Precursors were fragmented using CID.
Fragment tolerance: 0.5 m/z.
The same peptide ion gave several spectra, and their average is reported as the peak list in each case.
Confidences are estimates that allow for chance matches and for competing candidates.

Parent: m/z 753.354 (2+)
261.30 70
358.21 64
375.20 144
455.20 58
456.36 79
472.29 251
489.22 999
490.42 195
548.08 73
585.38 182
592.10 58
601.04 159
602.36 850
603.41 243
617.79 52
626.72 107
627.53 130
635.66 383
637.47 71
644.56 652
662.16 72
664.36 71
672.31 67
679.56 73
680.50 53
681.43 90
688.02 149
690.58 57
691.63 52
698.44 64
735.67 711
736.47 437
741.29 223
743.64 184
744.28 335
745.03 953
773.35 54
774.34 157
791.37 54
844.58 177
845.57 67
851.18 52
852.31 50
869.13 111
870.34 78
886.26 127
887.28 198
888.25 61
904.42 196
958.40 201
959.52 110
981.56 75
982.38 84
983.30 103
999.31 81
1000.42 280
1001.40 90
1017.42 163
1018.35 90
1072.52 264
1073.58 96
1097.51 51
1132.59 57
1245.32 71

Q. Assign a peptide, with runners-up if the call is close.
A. MSSQNNEIINNNK, probability 99%

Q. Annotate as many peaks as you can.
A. y4 (489.22); y5 (602.36); y11(2+) (644.56); parent-H2O(2+) (744.28); b9-NH3 (1000.42); y9 (1072.52); y4-NH3 (472.29); y5+i (603.41); y8 (958.40); b8-NH3 (887.28); b8 (904.42); y5-NH3 (585.38); y7 (844.58); b9 (1017.42); y10(2+) (601.04); b7-NH3 (774.34); y12(2+) (688.02); y3 (375.20); y8+i (959.52); y9+i (1073.58); b9-NH3+i (1001.40); b9+i (1018.35); b5 (548.08); b6 (662.16); y2 (261.30); y7+i (845.57); y6-NH3 (698.44); b8-NH3+i (888.25); b7 (791.37); b7-H2O (773.35)

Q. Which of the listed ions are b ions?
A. b5, b6, b7, b8 and b9.

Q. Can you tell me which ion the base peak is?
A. m/z 489.22, ion y4, the last 4 residues (NNNK), charge 1+.